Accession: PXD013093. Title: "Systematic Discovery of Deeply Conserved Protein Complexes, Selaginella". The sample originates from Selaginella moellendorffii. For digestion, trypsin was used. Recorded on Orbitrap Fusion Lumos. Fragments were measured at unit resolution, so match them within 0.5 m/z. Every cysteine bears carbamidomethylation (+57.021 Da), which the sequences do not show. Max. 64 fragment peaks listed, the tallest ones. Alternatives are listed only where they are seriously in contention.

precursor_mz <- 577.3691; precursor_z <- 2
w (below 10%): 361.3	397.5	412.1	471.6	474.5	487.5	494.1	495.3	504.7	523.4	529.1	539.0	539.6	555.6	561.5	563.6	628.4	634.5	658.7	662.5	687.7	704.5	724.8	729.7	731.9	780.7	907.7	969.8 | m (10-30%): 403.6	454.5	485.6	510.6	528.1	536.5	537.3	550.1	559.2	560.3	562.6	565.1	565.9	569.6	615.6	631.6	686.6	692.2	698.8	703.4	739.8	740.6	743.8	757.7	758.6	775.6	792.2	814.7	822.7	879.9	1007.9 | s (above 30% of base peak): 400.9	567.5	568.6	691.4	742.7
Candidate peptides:
  LALVAAQLVQK, probability 0.99
Elemental formula: C53H96N14O14; Calculated monoisotopic mass: 1152.7230 Da; Share of listed intensity explained: 14%; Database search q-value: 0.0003; From protein: Acyl-coenzyme A oxidase (SELMODRAFT_442553, D8RTZ2); Position in protein: 497-507; Observed mass: 1152.724 Da
Explained peaks: 757.7 y7 | 686.6 y6 | 485.6 y9^2+ | 879.9 b9 | 1007.9 b10 | 615.6 y5 | 397.5 b4 | 780.7 b8 | 687.7 y6 isotope | 487.5 y4 | 539.6 b6 | 969.8 y9